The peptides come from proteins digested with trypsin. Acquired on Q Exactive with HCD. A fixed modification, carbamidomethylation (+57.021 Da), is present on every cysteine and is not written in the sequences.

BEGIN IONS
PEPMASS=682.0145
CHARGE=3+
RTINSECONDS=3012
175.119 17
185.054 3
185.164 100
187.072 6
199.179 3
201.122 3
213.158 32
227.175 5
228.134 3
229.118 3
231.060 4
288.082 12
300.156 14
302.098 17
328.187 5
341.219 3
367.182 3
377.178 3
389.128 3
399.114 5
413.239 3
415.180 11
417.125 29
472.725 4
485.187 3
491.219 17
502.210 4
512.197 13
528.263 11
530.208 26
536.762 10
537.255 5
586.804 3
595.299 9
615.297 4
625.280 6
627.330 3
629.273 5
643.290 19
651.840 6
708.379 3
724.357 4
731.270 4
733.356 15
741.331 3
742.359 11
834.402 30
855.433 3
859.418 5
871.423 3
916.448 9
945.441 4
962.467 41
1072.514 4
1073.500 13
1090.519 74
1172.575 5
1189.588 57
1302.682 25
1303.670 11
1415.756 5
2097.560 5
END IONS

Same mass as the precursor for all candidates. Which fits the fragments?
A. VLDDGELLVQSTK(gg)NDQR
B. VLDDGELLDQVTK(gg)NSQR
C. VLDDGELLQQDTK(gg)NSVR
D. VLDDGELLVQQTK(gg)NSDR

D
Per candidate, the matched b and y ions number 16 for A, 14 for B, 13 for C and 20 for D.

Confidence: almost certain, 99%
Peaks accounted for: 175.119 [y1 +R], 377.178 [y3 +SD], 491.219 [y4 +N], 733.356 [y5 +K(gg)], 367.182 [y5++], 834.402 [y6 +T], 962.467 [y7 +Q], 1090.519 [y8 +Q], 1189.588 [y9 +V], 595.299 [y9++], 1302.682 [y10 +L], 651.840 [y10++], 1415.756 [y11 +L], 708.379 [y11++], 916.448 [y15++], 213.158 [b2 +VL], 328.187 [b3 +D], 629.273 [b6 +DGE], 742.359 [b7 +L], 855.433 [b8 +L], 945.441 [y7-NH3], 472.725 [y7-H2O++], 1072.514 [y8-H2O], 1073.500 [y8-NH3], 536.762 [y8-H2O++], 537.255 [y8-NH3++], 1172.575 [y9-NH3], 724.357 [b7-H2O], 185.164 [a2], 187.072 [internal GE], 199.179 [internal LL-CO], 201.122 [internal LD-CO], 227.175 [internal LL], 228.134 [internal VQ], 229.118 [internal LD], 231.060 [internal DD], 288.082 [internal DDG], 300.156 [internal GEL], 302.098 [internal DGE], 341.219 [internal LVQ], 413.239 [internal GELL], 415.180 [internal DGEL], 417.125 [internal DDGE]